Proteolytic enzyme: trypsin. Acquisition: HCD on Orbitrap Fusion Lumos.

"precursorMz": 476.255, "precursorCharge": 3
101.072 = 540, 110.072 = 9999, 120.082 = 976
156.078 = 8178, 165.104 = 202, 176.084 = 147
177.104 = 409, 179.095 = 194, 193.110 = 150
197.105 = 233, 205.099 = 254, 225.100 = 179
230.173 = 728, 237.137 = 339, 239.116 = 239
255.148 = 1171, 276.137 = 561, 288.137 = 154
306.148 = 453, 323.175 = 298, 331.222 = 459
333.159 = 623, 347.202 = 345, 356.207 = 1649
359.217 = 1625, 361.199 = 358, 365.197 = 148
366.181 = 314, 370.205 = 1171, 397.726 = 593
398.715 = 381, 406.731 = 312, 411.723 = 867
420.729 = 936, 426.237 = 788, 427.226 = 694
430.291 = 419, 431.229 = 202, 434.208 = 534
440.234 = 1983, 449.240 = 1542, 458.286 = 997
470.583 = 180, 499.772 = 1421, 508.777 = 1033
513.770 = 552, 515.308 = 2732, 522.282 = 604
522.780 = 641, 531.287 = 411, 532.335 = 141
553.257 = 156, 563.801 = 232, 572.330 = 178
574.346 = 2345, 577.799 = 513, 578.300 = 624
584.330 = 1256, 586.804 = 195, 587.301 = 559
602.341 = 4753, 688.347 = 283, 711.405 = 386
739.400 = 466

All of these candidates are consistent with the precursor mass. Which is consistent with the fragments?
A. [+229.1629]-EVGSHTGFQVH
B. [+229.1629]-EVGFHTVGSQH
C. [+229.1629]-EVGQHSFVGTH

A, sequence [+229.1629]-EVGSHTGFQVH.

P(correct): 0.90
Matched peaks: 110.072 is Imm-H, 156.078 is y1, 602.341 is b4, 515.308 is b3, 574.346 is a4, 440.234 is b7-H2O++, 359.217 is b1, 449.240 is b7++, 584.330 is b4-H2O, 255.148 is y2, 370.205 is b5++, 458.286 is b2, 120.082 is Imm-F, 420.729 is b6++, 411.723 is b6-H2O++, 230.173 is intact tag, 522.780 is b8++, 578.300 is b9-H2O++ isotope, 333.159 is internal GFQ, 276.137 is internal FQ, 587.301 is y5, 513.770 is b8-H2O++, 101.072 is Imm-Q, 434.208 is internal TGFQ, 577.799 is b9-H2O++, 739.400 is b5, 331.222 is a1, 306.148 is internal TGF, 430.291 is a2, 177.104 is internal GF-CO, 711.405 is a5, 361.199 is b5-H2O++, 237.137 is y2-H2O, 366.181 is y3-NH3, 688.347 is y6, 205.099 is internal GF, 239.116 is internal HT, 197.105 is internal SH-CO, 586.804 is b9++, 225.100 is internal SH, 288.137 is internal TGF-H2O, 365.197 is y3-H2O